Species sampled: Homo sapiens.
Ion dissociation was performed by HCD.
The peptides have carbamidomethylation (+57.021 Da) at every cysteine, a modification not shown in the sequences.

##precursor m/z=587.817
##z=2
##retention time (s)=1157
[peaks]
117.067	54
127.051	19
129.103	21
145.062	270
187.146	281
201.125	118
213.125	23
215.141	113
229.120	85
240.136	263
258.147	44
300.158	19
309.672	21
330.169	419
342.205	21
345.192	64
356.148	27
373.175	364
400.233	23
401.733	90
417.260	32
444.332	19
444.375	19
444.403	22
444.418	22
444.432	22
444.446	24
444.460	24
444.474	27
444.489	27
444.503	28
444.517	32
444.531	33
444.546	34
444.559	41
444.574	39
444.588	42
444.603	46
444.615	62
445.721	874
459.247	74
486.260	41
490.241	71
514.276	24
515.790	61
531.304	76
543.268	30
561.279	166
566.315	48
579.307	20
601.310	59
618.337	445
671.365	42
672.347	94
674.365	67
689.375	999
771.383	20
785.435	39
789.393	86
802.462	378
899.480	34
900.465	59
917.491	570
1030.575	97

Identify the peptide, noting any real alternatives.
* [Carbamyl]-TLDIASNNRK, probability 99%

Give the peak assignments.
y6	689.375
y8	917.491
y5	618.337
y7	802.462
b3	373.175
b1	145.062
b2-H2O	240.136
int LD-CO	201.125
y9	1030.575
y6-NH3	672.347
y7^2	401.733
int LD	229.120
y4	531.304
y8^2	459.247
y6^2	345.192
y9^2	515.790
y5-NH3	601.310
y8-NH3	900.465
a1	117.067
b2	258.147
y6-H2O	671.365
b4	486.260
y7-NH3	785.435
y8-H2O	899.480
y3	417.260
y4-NH3	514.276
y3-NH3	400.233
int LDI	342.205
y5^2	309.672
y1-H2O	129.103
p-NH3^2	579.307
int DIA	300.158